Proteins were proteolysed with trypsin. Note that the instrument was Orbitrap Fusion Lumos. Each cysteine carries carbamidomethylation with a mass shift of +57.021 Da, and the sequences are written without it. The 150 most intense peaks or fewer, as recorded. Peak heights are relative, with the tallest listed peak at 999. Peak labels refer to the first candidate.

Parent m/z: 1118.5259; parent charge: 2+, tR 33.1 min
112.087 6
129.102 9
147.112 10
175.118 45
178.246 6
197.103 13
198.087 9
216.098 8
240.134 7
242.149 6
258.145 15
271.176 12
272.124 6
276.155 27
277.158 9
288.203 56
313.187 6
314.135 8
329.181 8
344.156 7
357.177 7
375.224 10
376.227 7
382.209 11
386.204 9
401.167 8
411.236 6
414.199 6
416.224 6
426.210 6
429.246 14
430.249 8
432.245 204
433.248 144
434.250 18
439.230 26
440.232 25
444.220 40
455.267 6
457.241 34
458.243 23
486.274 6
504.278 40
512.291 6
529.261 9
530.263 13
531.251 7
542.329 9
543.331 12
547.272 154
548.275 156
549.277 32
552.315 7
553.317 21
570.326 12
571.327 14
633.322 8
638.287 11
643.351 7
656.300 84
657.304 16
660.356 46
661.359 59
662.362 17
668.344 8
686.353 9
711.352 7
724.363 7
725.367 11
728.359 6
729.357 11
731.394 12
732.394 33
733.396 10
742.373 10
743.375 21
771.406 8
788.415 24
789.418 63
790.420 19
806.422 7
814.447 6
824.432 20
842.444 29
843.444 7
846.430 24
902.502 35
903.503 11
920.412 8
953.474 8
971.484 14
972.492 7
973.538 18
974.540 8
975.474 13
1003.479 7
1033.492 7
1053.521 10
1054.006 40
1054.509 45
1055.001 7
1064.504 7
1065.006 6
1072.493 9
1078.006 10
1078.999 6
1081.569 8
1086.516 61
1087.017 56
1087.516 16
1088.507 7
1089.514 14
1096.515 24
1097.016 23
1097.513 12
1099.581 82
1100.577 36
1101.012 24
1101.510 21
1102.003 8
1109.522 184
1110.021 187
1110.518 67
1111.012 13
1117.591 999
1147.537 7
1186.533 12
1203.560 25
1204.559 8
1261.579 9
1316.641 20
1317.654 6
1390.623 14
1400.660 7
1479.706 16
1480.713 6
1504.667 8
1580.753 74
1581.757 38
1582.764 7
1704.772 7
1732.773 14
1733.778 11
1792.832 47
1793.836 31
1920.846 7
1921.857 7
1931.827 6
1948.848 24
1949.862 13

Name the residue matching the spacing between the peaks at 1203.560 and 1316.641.
The step is 113.081; leucine or isoleucine (L/I) has residue mass 113.084 and matches it.

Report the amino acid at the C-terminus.
Arginine, written R.

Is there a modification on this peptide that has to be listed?
Negative.

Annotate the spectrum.
175.118 -> y1+ +R, 288.203 -> y2+ +I, 504.278 -> y4+ +SE, 633.322 -> y5+ +E, 732.394 -> y6+ +V, 846.430 -> y7+ +N, 975.474 -> y8+ +E, 1089.514 -> y9+ +N, 1203.560 -> y10+ +N, 1316.641 -> y11+ +L, 1479.706 -> y12+ +Y, 1580.753 -> y13+ +T, 1792.832 -> y15+ +PD, 1003.479 -> y17++ +GR, 1054.006 -> y18++ +T, 444.220 -> b4+, 656.300 -> b6+ +PD, 920.412 -> b8+ +TY, 1033.492 -> b9+ +L, 1147.537 -> b10+ +N, 1261.579 -> b11+ +N, 1390.623 -> b12+ +E, 1504.667 -> b13+ +N, 1732.773 -> b15+ +VE, 1948.848 -> b17+ +SE, 271.176 -> y2-NH3+, 1072.493 -> y9-NH3+, 1186.533 -> y10-NH3+, 426.210 -> b4-H2O+, 638.287 -> b6-H2O+, 416.224 -> a4+, 1704.772 -> a15+, 1920.846 -> a17+, 1109.522 -> precursor-H2O++, 314.135 -> internal-PDT, 112.087 -> R-NH3 immonium, 657.304 -> b6+ M+1, 733.396 -> y6+ M+1, 1054.509 -> y18++ M+1, 1110.021 -> precursor-H2O++ M+1, 1110.518 -> precursor-H2O++ M+2, 1111.012 -> precursor-H2O++ M+3, 1204.559 -> y10+ M+1, 1317.654 -> y11+ M+1, 1480.713 -> y12+ M+1, 1581.757 -> y13+ M+1, 1582.764 -> y13+ M+2, 1733.778 -> b15+ M+1, 1793.836 -> y15+ M+1, 1921.857 -> a17+ M+1, 1949.862 -> b17+ M+1

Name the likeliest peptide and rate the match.
ETGRPDTYLNNENVESEIR
Estimated confidence: 0.99